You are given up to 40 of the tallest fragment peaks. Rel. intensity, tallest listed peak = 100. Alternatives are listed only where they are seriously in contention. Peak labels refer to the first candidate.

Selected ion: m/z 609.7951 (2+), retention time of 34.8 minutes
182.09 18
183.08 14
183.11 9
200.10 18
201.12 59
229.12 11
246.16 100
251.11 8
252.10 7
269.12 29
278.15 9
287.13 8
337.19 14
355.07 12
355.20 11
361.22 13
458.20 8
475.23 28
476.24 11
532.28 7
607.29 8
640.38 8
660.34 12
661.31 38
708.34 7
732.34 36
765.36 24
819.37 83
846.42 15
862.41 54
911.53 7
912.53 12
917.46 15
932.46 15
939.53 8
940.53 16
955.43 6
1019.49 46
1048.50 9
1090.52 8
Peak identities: {"b2-H2O": 182.09, "b2-NH3": 183.08, "internal-SI-H2O": 183.11, "b2": 200.10, "internal-SI": 201.12, "y2": 246.16, "b3-H2O": 269.12, "b3": 287.13, "y5-NH3": 458.20, "y5": 475.23, "y6": 661.31, "y7": 732.34, "y8": 819.37, "y9": 932.46, "b10-H2O": 955.43, "y10": 1019.49, "y11": 1090.52}
Potential peptides:
1. QASISAWGGDAR	0.99
PTMs: none | Formula: C51H79N17O18 | Error: -2.7 ppm | Bond coverage: 8 of 11 | Species: Leishmania mexicana | Precursor neutral mass: 1217.576 Da

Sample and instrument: Taxonomy: Leishmania mexicana MHOM/GT/2001/U1103. Conditions of this sample: strain: MHOM/GT/2001/U1103 Cas9 T7; material: flagellar skeletons (axonemes) of promastigotes; genotype: parental (Cas9 T7); extract: detergent- and salt-insoluble flagellar skeleton fraction. The proteins underwent trypsin digestion. Measured on Q Exactive (HCD).